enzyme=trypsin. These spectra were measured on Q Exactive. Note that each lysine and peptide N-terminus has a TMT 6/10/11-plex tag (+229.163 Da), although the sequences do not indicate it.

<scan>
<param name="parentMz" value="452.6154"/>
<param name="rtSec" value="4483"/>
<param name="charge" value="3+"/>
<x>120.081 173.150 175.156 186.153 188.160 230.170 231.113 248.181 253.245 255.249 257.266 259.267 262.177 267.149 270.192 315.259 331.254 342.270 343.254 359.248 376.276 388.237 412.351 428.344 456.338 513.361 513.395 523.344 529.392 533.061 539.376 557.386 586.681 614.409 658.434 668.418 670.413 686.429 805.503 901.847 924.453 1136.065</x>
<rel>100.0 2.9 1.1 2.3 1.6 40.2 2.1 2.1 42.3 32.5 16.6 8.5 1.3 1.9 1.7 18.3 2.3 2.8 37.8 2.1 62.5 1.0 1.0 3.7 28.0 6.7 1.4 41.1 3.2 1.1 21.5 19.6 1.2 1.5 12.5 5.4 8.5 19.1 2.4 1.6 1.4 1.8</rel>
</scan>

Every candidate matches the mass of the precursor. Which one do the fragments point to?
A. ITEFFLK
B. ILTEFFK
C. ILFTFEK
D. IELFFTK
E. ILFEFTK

B, ILTEFFK.

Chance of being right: 0.99
Fragment annotation: 376.276 is y1; 523.344 is y2; 262.177 is y2++; 670.413 is y3; 343.254 is b1; 456.338 is b2; 557.386 is b3; 686.429 is b4; 359.248 is y1-NH3; 539.376 is b3-H2O; 668.418 is b4-H2O; 315.259 is a1; 428.344 is a2; 529.392 is a3; 658.434 is a4; 120.081 is immonium F; 230.170 is cleaved tag